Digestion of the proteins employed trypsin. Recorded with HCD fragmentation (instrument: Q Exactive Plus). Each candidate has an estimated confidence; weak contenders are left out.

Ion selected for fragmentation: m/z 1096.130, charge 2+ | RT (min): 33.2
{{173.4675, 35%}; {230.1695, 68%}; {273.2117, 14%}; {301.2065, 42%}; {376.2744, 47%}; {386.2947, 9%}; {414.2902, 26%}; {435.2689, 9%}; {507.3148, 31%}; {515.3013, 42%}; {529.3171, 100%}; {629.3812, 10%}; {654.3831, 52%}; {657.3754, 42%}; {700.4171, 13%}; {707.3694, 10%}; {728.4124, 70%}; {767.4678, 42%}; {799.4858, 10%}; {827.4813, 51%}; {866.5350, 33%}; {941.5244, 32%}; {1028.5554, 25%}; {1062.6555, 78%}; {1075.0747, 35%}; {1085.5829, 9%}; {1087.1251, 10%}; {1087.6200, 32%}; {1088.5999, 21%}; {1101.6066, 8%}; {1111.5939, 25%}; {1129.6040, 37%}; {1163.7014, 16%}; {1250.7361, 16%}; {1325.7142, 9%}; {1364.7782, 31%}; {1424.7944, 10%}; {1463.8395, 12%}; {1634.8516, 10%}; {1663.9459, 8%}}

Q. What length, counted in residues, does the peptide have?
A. 16 residues.

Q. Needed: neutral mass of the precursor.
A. First m/z − 1.00728, then × 2: 2190.245 Da.

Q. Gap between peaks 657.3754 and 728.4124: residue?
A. The gap is 71.0370, which matches alanine (A), residue mass 71.0371.

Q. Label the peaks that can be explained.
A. 529.3171 b3, 1062.6555 y7, 728.4124 b5, 230.1695 intact tag, 654.3831 y3, 827.4813 b6, 376.2744 y1, 301.2065 b1, 767.4678 y4, 657.3754 b4, 1129.6040 b9, 866.5350 y5, 941.5244 b7, 1087.6200 precursor-NH3²⁺, 1364.7782 y10, 507.3148 y2, 414.2902 b2, 1111.5939 b9-H2O, 1028.5554 b8, 1163.7014 y8, 1250.7361 y9, 273.2117 a1, 700.4171 a5, 1463.8395 y11, 1087.1251 precursor-H2O²⁺, 1424.7944 b12, 799.4858 a6, 629.3812 a4, 386.2947 a2, 1325.7142 b11, 1101.6066 a9

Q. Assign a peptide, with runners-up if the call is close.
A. (tmt)-AIDQAVNSTPVVLFMK(tmt)
Confidence: confident

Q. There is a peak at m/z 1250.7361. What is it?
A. At m/z 1250.7361: y9, corresponding to the last 9 residues (STPVVLFMK), charge 1+.

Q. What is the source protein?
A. Monothiol glutaredoxin-5, mitochondrial (CTHT_0061790, G0SFE8, Chaetomium thermophilum), residues 50 to 65.

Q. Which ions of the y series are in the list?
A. y1, y2, y3, y4, y5, y7, y8, y9, y10 and y11.

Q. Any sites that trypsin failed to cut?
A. There are none.